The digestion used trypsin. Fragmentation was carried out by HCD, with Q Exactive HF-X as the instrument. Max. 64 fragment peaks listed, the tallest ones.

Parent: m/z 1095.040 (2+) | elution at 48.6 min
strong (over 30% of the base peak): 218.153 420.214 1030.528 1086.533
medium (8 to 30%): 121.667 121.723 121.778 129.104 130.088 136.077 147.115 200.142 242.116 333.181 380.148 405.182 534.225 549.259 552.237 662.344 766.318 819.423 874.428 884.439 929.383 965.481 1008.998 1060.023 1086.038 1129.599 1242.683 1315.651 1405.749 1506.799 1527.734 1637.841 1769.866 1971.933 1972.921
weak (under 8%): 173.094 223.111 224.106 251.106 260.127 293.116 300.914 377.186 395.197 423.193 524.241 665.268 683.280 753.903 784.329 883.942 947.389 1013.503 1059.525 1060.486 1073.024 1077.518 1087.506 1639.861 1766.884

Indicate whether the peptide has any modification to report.
None.

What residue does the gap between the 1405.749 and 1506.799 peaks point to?
The gap comes to 101.050. The residue that fits is threonine (T), residue mass 101.048.

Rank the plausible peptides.
ATSYEMTYIVRPDLESDAK
Probability: 99%

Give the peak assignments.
{"218.153": "y2", "1086.533": "precursor-NH3 2+", "1030.528": "y9", "420.214": "y4", "874.428": "y8", "662.344": "y6", "1129.599": "y10", "147.115": "y1", "129.104": "y1-H2O", "1506.799": "y13", "1315.651": "b11", "1242.683": "y11", "1086.038": "precursor-H2O 2+", "1008.998": "y17 2+", "1405.749": "y12", "242.116": "b3-H2O", "1972.921": "b17 iso1", "1527.734": "b13", "130.088": "y1-NH3", "819.423": "y14 2+", "1637.841": "y14", "333.181": "y3", "1971.933": "b17", "552.237": "b5", "136.077": "imm. Y", "405.182": "b4-H2O", "929.383": "b8-H2O", "965.481": "y16 2+", "884.439": "y15 2+ iso1", "534.225": "b5-H2O", "549.259": "y5", "380.148": "SYE internal", "766.318": "b7-H2O", "1769.866": "b15", "1060.023": "y18 2+ iso1", "200.142": "y2-H2O", "223.111": "SY-CO internal", "395.197": "a4", "173.094": "b2", "665.268": "b6-H2O", "251.106": "SY internal", "883.942": "y15 2+", "1766.884": "y15", "784.329": "b7", "1060.486": "b9", "683.280": "b6", "293.116": "YE internal", "947.389": "b8", "1059.525": "y18 2+", "1013.503": "y9-NH3", "260.127": "b3", "423.193": "b4", "524.241": "a5", "753.903": "y13 2+"}

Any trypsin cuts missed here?
None present.

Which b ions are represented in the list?
b2, b3, b4, b5, b6, b7, b8, b9, b11, b13, b15 and b17.

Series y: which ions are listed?
y1, y2, y3, y4, y5, y6, y8, y9, y10, y11, y12, y13, y14, y15, y16, y17 and y18.